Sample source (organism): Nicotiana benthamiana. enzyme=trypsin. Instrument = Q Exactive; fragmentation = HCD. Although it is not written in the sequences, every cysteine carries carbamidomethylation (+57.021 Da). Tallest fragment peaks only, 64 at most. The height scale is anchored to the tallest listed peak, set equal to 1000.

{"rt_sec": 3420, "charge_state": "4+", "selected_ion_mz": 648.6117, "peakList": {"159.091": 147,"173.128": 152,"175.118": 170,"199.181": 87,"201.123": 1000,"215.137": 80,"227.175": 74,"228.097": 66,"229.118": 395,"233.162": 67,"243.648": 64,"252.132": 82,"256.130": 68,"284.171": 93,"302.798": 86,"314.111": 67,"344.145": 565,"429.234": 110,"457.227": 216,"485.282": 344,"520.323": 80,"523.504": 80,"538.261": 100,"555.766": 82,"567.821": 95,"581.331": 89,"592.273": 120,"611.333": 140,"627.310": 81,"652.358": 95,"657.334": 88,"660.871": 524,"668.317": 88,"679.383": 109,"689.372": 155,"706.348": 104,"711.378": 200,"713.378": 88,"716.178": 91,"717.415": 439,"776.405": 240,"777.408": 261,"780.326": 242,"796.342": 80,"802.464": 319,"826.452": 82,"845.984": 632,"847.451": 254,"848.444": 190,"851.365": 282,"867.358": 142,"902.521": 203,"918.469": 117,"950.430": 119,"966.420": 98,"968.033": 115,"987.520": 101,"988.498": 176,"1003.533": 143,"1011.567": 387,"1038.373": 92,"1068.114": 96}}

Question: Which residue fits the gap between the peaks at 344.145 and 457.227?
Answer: A gap of 113.082 fits leucine or isoleucine (L/I), residue mass 113.084.

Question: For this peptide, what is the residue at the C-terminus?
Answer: Lysine (K).

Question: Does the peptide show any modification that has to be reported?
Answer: No reportable modification.

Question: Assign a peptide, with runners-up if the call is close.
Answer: DLDLISMLSGLLVSRPVNSPLSHK - firm, 99%

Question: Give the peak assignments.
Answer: int LI-CO 199.181; a2 201.123; int LI 227.175; b2 229.118; y2 284.171; b3 344.145; a4 429.234; b4 457.227; y10^2 567.821; y5 581.331; y11^2 611.333; y12-NH3^2 652.358; y12^2 660.871; y13^2 717.415; y15^2 802.464; y16^2 845.984; b16-NH3^2 847.451; y17^2 902.521; y18^2 968.033; b9 988.498; y19^2 1011.567; y20^2 1068.114

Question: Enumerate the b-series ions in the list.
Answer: b2, b3, b4 and b9.